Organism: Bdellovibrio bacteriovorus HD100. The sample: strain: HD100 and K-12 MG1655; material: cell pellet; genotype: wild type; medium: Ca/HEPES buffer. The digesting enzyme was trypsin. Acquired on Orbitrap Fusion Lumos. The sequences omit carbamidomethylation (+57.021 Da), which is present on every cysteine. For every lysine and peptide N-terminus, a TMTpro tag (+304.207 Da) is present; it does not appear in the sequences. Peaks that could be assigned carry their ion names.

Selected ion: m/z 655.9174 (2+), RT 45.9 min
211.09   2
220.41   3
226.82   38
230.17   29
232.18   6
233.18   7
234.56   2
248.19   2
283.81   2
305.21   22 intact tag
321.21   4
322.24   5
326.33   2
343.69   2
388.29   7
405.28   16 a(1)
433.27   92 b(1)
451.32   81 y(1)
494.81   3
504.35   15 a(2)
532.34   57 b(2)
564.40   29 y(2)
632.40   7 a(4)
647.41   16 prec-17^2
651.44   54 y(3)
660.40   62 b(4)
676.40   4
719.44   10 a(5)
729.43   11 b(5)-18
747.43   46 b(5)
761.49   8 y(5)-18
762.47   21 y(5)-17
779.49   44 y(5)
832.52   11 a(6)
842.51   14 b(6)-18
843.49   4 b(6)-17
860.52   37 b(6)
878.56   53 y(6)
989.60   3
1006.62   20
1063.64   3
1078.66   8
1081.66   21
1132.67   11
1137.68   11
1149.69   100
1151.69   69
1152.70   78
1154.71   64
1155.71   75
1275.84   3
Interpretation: QVAGSLK, 0.98
Mods: only the fixed ones | Molecular formula: C46[13C]14H105N11[15N]4O16 | Mass error: -0.9 ppm | Matched intensity: 55% | Cleavages seen: 5 of 6 | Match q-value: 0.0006 | Protein's organism: Bdellovibrio bacteriovorus | Neutral mass: 1309.820 Da